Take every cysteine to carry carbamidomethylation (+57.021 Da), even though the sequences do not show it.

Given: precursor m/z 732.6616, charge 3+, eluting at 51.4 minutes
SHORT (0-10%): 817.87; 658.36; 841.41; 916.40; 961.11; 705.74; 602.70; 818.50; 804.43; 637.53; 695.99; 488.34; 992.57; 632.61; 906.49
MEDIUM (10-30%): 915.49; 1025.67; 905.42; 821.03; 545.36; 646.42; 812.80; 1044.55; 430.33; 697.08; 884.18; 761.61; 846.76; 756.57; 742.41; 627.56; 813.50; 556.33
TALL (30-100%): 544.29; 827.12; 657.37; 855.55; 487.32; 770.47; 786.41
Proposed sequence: FHTGIWYSCEEELGGPGEK (prob. 0.99)
Error: +0.0 ppm
Share of listed intensity explained: 82%
Bonds covered: 13 of 18
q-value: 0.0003
Protein match: Germ cell-specific gene 1-like protein (Gsg1l, D3ZK93)
Location: 91-109
Observed mass: 2194.963 Da
Annotated peaks: 430.33 (y4); 487.32 (y5); 544.29 (y6); 657.37 (y7); 786.41 (y8); 915.49 (y9); 1044.55 (y10); 602.70 (y11++); 646.42 (y12++); 821.03 (y14++); 556.33 (b5); 742.41 (b6); 905.42 (b7); 992.57 (b8); 705.74 (b11++); 770.47 (b12++); 827.12 (b13++); 855.55 (b14++); 884.18 (b15++); 961.11 (b17++); 1025.67 (b18++); 637.53 (y12-H2O++); 817.87 (b13-H2O++); 488.34 (y5 M+1); 545.36 (y6 M+1); 658.36 (y7 M+1); 906.49 (b7 M+1); 916.40 (y9 M+1)

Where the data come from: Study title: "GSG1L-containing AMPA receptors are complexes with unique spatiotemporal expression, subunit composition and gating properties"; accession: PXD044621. The sample was taken from Rattus norvegicus. Digestion of the proteins employed trypsin. Which instrument? LTQ Orbitrap Elite. The fragment scans are low resolution (about ±0.5 m/z).